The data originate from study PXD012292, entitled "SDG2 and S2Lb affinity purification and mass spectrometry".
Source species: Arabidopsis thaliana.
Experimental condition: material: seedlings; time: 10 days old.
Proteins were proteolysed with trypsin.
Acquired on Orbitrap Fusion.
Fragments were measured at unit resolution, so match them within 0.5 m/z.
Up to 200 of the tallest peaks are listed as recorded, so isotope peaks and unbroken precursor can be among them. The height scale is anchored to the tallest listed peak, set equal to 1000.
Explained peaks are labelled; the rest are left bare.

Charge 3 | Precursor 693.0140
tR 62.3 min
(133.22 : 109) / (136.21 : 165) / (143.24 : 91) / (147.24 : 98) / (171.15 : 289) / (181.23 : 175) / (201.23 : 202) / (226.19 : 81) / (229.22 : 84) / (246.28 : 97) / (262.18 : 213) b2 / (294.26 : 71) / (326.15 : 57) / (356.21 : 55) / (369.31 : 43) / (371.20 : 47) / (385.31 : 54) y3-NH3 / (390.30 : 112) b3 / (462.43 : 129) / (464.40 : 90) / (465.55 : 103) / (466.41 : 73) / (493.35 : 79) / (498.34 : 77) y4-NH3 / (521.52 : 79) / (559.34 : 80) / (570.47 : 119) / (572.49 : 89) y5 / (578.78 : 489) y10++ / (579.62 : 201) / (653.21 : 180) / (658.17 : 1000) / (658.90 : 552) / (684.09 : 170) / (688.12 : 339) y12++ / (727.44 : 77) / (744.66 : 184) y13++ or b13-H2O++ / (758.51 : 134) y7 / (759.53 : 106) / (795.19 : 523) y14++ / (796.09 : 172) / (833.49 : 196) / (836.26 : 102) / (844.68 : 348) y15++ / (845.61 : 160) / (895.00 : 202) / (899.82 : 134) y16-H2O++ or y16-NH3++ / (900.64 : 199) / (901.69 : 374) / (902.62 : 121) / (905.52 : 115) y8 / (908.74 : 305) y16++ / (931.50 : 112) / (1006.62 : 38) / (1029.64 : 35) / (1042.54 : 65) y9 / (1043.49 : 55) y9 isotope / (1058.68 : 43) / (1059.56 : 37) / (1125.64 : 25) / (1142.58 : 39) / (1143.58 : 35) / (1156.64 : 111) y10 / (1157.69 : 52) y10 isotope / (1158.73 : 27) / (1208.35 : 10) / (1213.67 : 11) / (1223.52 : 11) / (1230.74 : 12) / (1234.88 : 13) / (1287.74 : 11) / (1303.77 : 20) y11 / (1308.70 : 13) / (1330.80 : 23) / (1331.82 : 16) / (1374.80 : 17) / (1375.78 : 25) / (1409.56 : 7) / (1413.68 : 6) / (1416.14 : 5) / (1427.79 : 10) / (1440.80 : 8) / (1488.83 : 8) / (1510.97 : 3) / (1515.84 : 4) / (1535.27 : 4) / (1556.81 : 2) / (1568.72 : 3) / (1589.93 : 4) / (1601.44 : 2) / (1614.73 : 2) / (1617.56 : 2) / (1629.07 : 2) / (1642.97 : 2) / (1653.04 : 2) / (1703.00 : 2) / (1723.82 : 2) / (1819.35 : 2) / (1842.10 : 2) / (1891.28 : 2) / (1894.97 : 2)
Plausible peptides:
* NM(+15.99)QVTIAFNHFGEGLVQR [99%]
PTMs: oxidation on M2; Theoretical neutral mass: 2076.0211 Da; Explained intensity: 33%; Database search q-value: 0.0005; Order not shown by the fragments: N1-M2, T5-I6, G12-E13, G14-R18